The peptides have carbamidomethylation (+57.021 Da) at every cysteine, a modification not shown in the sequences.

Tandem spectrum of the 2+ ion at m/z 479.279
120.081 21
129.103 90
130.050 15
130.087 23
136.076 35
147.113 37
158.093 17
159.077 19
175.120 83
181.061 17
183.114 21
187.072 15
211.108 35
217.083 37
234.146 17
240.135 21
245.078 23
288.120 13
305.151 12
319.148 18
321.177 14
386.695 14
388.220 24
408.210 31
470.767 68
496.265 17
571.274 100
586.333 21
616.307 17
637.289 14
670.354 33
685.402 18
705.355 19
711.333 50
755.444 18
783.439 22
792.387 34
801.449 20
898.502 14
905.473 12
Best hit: RLEEAALR
Match confidence: probable, 90%
Formula: C40H72N14O13
Theoretical neutral mass: 956.5403 Da
Protein: PAT complex subunit CCDC47 (CCDC47, Q96A33)
Residues: 455-462
Taxon: Homo sapiens
Peak annotations: 158.093 [y1-NH3], 175.120 [y1], 470.767 [prec-NH3 2+], 670.354 [b6], 755.444 [a7], 783.439 [b7], 801.449 [y7]

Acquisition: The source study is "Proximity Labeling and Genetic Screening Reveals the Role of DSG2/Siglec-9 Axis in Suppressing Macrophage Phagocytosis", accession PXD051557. The sample material stems from Homo sapiens. The proteins were cleaved with trypsin. Fragmentation was carried out by HCD, with Q Exactive as the instrument.